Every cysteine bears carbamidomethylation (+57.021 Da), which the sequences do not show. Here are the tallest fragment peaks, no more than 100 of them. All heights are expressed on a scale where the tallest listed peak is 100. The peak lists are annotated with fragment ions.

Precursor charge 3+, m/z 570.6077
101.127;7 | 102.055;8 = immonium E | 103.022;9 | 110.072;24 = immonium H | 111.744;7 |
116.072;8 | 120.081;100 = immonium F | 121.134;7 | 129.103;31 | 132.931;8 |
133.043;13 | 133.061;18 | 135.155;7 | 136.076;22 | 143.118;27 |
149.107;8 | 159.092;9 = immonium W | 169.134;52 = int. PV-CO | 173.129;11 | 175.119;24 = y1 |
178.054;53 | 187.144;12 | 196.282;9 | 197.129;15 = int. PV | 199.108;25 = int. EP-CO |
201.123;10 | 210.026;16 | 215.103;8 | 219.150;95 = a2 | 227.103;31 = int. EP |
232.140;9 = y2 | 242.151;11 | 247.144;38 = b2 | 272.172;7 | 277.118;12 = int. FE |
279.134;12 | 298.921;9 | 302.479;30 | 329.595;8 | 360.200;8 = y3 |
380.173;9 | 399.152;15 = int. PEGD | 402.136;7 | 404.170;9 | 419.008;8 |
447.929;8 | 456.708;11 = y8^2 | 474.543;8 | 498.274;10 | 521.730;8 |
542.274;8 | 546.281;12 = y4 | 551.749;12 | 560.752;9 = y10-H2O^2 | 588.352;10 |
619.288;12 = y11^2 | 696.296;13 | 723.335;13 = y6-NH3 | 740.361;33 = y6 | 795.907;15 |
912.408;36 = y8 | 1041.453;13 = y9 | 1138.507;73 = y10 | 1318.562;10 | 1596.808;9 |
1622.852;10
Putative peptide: VFEPVPEGDGHWQGR
Chance of being right: 99%
Other possibilities: none in contention
Modified residues: none
Chemical formula: C77H108N22O23
Precursor mass error: +3.2 ppm
Share of listed intensity explained: 56%
Bonds covered: 10 of 14
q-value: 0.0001
Species: Homo sapiens
Neutral mass: 1708.801 Da
Order not fixed by the main ion series: V1-F2, E3-P4, G8-D9, G10-H11

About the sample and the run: Species sampled: Homo sapiens. Peptides were generated by digestion with trypsin. Instrument: Q Exactive.